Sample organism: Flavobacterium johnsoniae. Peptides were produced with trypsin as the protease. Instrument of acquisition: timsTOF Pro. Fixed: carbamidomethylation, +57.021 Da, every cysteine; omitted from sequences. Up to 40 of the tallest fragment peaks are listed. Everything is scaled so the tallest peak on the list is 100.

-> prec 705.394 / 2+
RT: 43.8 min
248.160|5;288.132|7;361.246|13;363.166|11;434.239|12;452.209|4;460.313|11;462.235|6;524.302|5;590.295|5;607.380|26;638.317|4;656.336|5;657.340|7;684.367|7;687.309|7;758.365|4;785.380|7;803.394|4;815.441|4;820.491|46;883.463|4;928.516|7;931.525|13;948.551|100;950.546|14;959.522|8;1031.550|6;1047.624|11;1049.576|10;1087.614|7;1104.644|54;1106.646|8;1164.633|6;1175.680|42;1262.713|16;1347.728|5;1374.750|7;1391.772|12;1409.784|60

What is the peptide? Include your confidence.
FSAGVQNVFVLTK
Certainty: almost certain

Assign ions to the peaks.
y2: 248.160
y3: 361.246
y4: 460.313
y5: 607.380
y7: 820.491
y8: 948.551
y9: 1047.624
y10: 1104.644
y11: 1175.680
y12: 1262.713
b4: 363.166
b5: 462.235
b6: 590.295
b8: 803.394
y8-NH3: 931.525
y10-NH3: 1087.614
b3-H2O: 288.132
b7-NH3: 687.309
a5: 434.239
p: 1409.784

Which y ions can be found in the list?
y2, y3, y4, y5, y7, y8, y9, y10, y11 and y12.

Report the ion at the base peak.
The ion y8 gives the peak at m/z 948.551; it corresponds to the last 8 residues (QNVFVLTK), charge 1+.

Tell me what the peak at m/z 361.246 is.
The ion observed at m/z 361.246 is y3. It represents the last 3 residues (LTK), charge 1+.